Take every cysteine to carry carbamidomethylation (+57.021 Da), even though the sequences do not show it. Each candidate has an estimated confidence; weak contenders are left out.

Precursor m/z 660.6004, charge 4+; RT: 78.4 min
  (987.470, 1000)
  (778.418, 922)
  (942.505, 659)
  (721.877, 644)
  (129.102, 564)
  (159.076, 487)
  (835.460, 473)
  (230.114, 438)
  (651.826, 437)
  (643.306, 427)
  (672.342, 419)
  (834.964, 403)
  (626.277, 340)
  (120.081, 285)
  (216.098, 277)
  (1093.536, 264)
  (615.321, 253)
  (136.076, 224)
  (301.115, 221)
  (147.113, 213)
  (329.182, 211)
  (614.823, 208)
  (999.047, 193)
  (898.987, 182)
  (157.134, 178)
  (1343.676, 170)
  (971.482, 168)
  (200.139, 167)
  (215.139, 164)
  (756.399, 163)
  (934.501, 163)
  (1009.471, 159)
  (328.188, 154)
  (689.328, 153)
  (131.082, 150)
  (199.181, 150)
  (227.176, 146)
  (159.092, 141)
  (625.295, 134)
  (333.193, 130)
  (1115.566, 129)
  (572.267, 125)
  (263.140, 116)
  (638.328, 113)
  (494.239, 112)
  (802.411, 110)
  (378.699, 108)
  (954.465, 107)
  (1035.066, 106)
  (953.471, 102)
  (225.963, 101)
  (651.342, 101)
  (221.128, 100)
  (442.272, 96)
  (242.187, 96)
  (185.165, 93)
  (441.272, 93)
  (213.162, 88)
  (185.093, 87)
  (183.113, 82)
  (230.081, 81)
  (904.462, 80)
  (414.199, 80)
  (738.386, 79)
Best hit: TGALDNAISQILVDLKPHDYAAWK, 99%
Mods: none
Formula: C120H187N31O36
Precursor error: -1.1 ppm
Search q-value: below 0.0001
Source protein: Chloride channel CLIC-like protein 1 (clcc1, A0A2U9C3B3)
Position in protein: 152-175
Observed mass: 2638.372 Da
Identified fragments:
mz,ion
147.113,y1
333.193,y2
638.328,y5
987.470,y8
494.239,y8++
1115.566,y9
614.823,y10++
1343.676,y11
672.342,y11++
721.877,y12++
778.418,y13++
834.964,y14++
898.987,y15++
942.505,y16++
999.047,y17++
159.076,b2
230.114,b3
572.267,b6
643.306,b7
971.482,b10
129.102,y1-H2O
625.295,b7-H2O
626.277,b7-NH3
738.386,b8-H2O
953.471,b10-H2O
131.082,a2
185.165,LV-CO internal
199.181,IL-CO internal
213.162,LV internal
216.098,SQ internal
227.176,IL internal
242.187,LK internal
301.115,DNA internal
328.188,LVD internal
329.182,ISQ internal
414.199,ALDN internal
441.272,ILVD internal
136.076,imm. Y
159.092,imm. W
615.321,y10++ isotope
835.460,y14++ isotope

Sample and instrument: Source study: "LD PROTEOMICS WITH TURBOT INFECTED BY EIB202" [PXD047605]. This one is from Scophthalmus maximus. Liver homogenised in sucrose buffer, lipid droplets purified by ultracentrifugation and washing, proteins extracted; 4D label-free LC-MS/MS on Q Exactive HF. Conditions of this sample: material: liver lipid droplets; time: 48 hours post-injection; treatment: PBS injection (control). Proteolysis was carried out with trypsin. Run on Q Exactive HF, fragmented with HCD.